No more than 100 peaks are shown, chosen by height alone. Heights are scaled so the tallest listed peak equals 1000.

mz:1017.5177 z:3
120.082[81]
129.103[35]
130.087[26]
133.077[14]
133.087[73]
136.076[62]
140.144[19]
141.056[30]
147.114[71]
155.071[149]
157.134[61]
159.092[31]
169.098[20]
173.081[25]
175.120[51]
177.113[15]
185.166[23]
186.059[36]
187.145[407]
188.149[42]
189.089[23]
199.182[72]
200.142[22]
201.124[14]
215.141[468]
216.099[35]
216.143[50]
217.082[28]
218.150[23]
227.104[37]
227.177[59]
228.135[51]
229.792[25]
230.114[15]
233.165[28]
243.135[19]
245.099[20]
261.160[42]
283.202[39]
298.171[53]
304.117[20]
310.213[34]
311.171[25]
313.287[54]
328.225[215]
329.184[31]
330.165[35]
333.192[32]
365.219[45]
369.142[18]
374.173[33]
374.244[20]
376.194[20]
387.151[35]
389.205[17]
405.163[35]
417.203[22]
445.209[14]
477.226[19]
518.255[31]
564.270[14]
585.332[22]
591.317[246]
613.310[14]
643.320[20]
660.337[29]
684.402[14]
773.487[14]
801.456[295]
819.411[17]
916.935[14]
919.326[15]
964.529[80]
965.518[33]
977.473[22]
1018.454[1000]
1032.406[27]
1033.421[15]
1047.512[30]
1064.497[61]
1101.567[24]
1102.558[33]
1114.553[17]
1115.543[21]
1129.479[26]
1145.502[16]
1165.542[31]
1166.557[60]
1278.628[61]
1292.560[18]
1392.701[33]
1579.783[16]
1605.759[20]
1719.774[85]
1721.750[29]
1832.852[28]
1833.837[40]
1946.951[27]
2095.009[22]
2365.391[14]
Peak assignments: 147.114 y1 +K, 218.150 y2 +A, 365.219 y3 +F, 591.317 y5 +PE, 801.456 y7 +PL, 964.529 y8 +Y, 1101.567 y9 +H, 1719.774 y14, 1832.852 y15 +L, 916.935 y15^2, 215.141 b2 +TL, 328.225 b3 +L, 129.103 y1-H2O, 130.087 y1-NH3, 200.142 y2-H2O, 201.124 y2-NH3, 310.213 b3-H2O, 187.145 a2, 189.089 internal TS, 199.182 internal LL-CO, 217.082 internal SE, 227.104 internal PE, 227.177 internal LL, 233.165 internal IF-CO, 243.135 internal EI, 261.160 internal IF, 304.117 internal SSE, 330.165 internal SEI, 374.173 internal PEF, 374.244 internal IFL, 389.205 internal LTSS, 405.163 internal TSSE, 417.203 internal SSEI, 445.209 internal PEFA, 120.082 imm. F, 136.076 imm. Y, 188.149 a2 13C, 216.143 b2 13C
Likeliest peptide: TLLLTSSEIFLLDEDC(cam)VHYPLPEFAK (0.90)
PTMs: carbamidomethylation on C16
Monoisotopic mass: 3049.5358 Da
Intensity explained: 50%
Bond coverage: 11 of 25
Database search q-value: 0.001
Organism: Homo sapiens
Precursor neutral mass: 3049.531 Da

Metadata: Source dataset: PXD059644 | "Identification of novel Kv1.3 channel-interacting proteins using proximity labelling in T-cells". Sample from Homo sapiens. Sample conditions: strain: Jurkat clone E6-1; material: cells; medium: RPMI-1640 with 10% FBS. Proteolysis was carried out with trypsin. The mass spectrometer used for acquisition was Q Exactive. Note that fragments of known charge are reported as if singly charged.